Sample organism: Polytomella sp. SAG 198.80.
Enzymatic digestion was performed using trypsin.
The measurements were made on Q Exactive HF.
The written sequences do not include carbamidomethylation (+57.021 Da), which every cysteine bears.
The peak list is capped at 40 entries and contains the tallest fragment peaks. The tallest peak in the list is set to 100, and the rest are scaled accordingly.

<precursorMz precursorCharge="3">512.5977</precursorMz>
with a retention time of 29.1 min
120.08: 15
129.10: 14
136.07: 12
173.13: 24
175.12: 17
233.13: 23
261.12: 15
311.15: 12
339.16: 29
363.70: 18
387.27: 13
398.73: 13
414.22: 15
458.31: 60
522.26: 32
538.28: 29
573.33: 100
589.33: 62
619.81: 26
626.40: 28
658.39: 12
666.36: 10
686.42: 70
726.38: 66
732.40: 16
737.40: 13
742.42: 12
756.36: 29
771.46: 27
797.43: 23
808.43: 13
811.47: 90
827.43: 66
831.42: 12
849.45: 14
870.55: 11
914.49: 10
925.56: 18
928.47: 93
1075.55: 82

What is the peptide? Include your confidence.
SLPYFTTHSDLVR
Certainty: 0.99

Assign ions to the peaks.
y1+	175.12
y3+	387.27
y5+	589.33
y6+	726.38
y6++	363.70
y7+	827.43
y7++	414.22
y8+	928.47
y9+	1075.55
y9++	538.28
y10++	619.81
a2+	173.13
internal PY-CO	233.13
internal PY	261.12
imm. F	120.08
imm. Y	136.07

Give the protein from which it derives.
dihydropyrimidine dehydrogenase (NADP(+)) (PPAR00522_LOCUS17979, A0A7S0VCA2, Polytomella parva), residues 371 to 383.

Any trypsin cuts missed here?
No site was missed.

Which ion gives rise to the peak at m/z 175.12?
m/z 175.12 is labelled y1+, which refers to the last residue (R), charge 1+.